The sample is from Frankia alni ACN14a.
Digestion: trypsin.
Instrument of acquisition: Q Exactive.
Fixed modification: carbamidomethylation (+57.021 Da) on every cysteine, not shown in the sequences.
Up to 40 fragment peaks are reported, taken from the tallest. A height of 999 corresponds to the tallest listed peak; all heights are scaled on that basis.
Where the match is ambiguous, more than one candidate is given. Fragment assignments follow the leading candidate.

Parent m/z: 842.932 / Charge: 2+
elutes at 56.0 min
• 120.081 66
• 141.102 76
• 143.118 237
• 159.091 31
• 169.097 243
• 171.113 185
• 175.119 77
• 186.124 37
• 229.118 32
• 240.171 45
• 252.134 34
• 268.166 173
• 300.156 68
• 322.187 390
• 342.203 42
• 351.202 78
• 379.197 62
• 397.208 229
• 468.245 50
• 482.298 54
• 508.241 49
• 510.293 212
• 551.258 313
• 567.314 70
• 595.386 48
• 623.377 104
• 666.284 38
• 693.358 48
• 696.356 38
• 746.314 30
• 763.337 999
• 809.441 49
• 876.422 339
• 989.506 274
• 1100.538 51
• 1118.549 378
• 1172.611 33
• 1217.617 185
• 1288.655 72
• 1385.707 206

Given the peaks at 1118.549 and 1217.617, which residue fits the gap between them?
That is a gap of 99.068, so it matches valine (V) (residue mass 99.068).

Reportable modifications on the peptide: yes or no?
No modifications to list.

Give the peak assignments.
175.119 = y1+ | 322.187 = y2+ | 551.258 = y5+ | 666.284 = y6+ | 763.337 = y7+ | 876.422 = y8+ | 989.506 = y9+ | 1118.549 = y10+ | 1217.617 = y11+ | 1288.655 = y12+ | 1385.707 = y13+ | 693.358 = y13++ | 171.113 = b2+ | 300.156 = b3+ | 397.208 = b4+ | 468.245 = b5+ | 567.314 = b6+ | 696.356 = b7+ | 809.441 = b8+ | 746.314 = y7-NH3+ | 1100.538 = y10-H2O+ | 379.197 = b4-H2O+ | 143.118 = a2+ | 141.102 = int(PA-CO) | 169.097 = int(PA) | 229.118 = int(VE) | 268.166 = int(PAV) | 342.203 = int(VEL) | 510.293 = int(PAVEL) | 623.377 = int(PAVELL) | 120.081 = imm F

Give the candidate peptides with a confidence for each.
GLEPAVELLPDGGDFR
Estimated confidence: 99%

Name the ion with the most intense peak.
The ion y7+ accounts for m/z 763.337: the last 7 residues (PDGGDFR), charge 1+.

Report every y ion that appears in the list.
y1, y2, y5, y6, y7, y8, y9, y10, y11, y12 and y13.

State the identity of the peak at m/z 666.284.
At m/z 666.284: y6+, corresponding to the last 6 residues (DGGDFR), charge 1+.

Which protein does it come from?
Nitroreductase domain-containing protein (FRAAL1586, Q0RQD4), residues 65 to 80.